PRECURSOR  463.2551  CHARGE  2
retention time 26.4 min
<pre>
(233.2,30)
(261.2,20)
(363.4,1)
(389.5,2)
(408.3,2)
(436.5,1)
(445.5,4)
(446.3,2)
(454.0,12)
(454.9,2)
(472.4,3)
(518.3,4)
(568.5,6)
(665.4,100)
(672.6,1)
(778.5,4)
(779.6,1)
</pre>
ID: FLFELEK - 99%
Error: -0.0 ppm
Explained intensity: 89%
Bond coverage: 3 of 6
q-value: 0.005
Stretches of unproven order: E4-K7
Peak annotations:
y4 518.3
y5 665.4
y6 778.5
b2 261.2
b3 408.3
a2 233.2
parent-18^2 454.0
y6+i 779.6

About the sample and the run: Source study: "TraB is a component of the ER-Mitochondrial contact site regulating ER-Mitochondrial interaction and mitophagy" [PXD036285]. Organism: Arabidopsis thaliana. Proteolytic enzyme: trypsin. Data were collected on LTQ Orbitrap Velos. Fragment masses are of low resolution, good to about 0.5 m/z.